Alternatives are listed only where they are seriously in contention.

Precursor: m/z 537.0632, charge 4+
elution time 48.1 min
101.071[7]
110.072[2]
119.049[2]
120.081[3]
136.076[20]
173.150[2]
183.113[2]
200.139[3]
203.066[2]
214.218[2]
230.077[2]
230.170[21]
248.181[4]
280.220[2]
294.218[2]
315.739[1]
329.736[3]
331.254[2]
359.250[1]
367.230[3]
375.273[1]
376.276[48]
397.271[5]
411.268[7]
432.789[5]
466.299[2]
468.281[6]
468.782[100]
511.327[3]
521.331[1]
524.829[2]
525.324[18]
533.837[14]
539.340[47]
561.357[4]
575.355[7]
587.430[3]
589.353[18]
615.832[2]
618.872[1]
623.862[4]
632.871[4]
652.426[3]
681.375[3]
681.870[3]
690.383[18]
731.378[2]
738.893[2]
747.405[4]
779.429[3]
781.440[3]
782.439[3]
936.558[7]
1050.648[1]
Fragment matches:
376.276 y1
539.340 y2
652.426 y3
587.430 b1
294.218 b1++
329.736 b2++
411.268 b3++
936.558 b4
468.782 b4++
525.324 b5++
589.353 b6++
632.871 b7++
690.383 b8++
747.405 b9++
359.250 y1-NH3
521.331 y2-H2O
623.862 b7-H2O++
681.375 b8-H2O++
681.870 b8-NH3++
738.893 b9-NH3++
203.066 int SD
230.077 int DN
101.071 imm(Q)
136.076 imm(Y)
230.170 whole tag
Call: (+229.16)-K(+229.16)AYDLQSDNLYK(+229.16) 0.99
Mods: a TMT 6/10/11-plex tag on the N-terminus, a TMT 6/10/11-plex tag on K1 and a TMT 6/10/11-plex tag on K12
Elemental formula: C89[13C]12H160N19[15N]3O28
Theoretical neutral mass: 2144.2086 Da
Mass error: +7.0 ppm
Share of listed intensity explained: 79%
Backbone bonds with an ion: 11 of 11
Observed mass: 2144.224 Da
Order taken from the database: none

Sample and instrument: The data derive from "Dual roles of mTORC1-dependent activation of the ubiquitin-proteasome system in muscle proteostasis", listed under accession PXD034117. Sample from Mus musculus. Sample conditions: material: skeletal muscle. The digesting enzyme was trypsin. What were the spectra measured on? Q Exactive HF.